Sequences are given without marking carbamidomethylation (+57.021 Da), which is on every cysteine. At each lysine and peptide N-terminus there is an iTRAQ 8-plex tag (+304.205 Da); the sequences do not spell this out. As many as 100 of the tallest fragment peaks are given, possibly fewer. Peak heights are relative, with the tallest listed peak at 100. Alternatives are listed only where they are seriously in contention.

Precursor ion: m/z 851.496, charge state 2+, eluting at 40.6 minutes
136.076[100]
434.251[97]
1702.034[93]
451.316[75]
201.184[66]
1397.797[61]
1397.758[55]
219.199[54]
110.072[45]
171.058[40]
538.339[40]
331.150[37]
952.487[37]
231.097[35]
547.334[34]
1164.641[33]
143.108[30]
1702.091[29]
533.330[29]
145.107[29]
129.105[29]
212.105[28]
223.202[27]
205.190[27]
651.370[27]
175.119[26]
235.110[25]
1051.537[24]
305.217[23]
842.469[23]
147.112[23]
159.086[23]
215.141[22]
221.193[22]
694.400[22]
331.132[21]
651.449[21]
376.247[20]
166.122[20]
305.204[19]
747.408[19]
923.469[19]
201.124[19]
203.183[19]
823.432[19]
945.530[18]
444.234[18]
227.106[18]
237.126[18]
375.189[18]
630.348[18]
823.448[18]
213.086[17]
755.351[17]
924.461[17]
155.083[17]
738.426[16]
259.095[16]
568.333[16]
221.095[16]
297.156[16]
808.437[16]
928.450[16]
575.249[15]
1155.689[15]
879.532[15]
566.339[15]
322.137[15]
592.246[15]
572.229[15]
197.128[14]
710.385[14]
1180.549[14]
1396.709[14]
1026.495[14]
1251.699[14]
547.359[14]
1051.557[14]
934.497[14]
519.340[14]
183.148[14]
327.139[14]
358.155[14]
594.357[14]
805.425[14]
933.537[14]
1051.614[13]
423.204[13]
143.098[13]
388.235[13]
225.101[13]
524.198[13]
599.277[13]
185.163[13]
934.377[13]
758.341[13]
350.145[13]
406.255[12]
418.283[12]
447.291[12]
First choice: ELFEEVISK
Chance of being right: 99%
PTMs: only the fixed ones
Formula: C64[13C]14H128N16[15N]2O23
Calculated mass: 1700.9810 Da
Share of listed intensity explained: 18%
Backbone bonds with an ion: 8 of 8
Observed mass: 1700.977 Da
Annotation:
b_1 434.251
y_1 451.316
y_2 538.339
b_5 952.487
b_2 547.334
b_7 1164.641
b_3 694.400
b_4 823.448
y_5 879.532
y_8-NH3 1251.699
b_6 1051.557
a_2 519.340
b_4-H2O 805.425
a_1 406.255

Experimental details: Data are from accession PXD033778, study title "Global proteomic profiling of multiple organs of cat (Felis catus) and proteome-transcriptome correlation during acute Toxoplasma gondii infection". This sample is of Felis catus origin. Recorded for this sample: time: 7 days post-infection. Cleavage enzyme: trypsin. The instrument was TripleTOF 5600.